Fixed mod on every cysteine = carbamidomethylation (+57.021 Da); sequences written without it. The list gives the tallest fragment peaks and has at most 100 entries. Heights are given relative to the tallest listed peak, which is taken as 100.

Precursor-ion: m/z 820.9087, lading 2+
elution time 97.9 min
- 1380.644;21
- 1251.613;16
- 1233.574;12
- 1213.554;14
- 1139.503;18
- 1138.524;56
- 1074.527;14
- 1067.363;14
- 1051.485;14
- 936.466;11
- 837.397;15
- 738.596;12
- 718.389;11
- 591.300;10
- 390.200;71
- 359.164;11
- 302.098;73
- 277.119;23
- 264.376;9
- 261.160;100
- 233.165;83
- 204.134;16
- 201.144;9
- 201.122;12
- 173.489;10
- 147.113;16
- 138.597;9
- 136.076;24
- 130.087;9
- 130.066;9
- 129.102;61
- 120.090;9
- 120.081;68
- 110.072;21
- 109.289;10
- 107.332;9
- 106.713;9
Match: IFEISDVVM(ox)LDESK
Certainty: secure
Mods: oxidation on M9
Theoretical neutral mass: 1639.8015 Da
Precursor error: +0.8 ppm
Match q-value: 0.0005
Ion assignments:
147.113  y1
591.300  y5
837.397  y7
936.466  y8
1051.485  y9
1138.524  y10
1251.613  y11
1380.644  y12
261.160  b2
390.200  b3
129.102  y1-H2O
130.087  y1-NH3
1074.527  y10-CH4SO
233.165  a2
201.122  internal IS
277.119  internal FE
120.081  F immonium

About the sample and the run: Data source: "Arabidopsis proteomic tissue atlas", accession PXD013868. The sample is from Arabidopsis thaliana. The proteins underwent trypsin digestion. Fragmentation: HCD; instrument: Q Exactive HF.